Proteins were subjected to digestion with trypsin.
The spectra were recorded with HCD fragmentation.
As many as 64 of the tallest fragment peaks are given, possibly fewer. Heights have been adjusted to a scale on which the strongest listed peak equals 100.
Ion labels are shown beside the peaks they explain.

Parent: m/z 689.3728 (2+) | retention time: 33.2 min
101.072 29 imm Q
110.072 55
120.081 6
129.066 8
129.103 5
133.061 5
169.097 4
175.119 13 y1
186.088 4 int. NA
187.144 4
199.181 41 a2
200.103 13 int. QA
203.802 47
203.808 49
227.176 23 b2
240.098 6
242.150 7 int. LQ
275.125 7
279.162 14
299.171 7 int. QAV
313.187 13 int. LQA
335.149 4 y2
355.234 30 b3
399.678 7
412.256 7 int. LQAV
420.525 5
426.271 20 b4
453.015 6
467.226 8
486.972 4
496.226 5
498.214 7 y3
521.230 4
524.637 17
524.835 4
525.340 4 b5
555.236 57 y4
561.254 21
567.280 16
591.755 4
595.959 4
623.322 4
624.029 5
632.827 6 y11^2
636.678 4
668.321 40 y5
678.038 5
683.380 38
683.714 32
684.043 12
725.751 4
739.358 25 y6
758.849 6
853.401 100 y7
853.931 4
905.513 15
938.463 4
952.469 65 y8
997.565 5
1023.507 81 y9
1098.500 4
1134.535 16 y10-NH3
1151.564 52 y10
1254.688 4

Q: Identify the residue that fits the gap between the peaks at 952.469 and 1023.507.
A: Delta = 71.038; match: alanine (A) (residue mass 71.037).

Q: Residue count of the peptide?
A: Peptide length = 12 residues.

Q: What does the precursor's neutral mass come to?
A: 1376.731 Da, where the mass equals 2 times (m/z − 1.00728).

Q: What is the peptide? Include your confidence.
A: {"ILQAVNALGYC[Carbamidomethyl]R": "99%"}

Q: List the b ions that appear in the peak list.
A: b2, b3, b4 and b5.

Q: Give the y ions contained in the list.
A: y1, y2, y3, y4, y5, y6, y7, y8, y9, y10 and y11.

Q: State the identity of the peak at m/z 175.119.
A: m/z 175.119 is labelled y1, which refers to the last residue (R), charge 1+.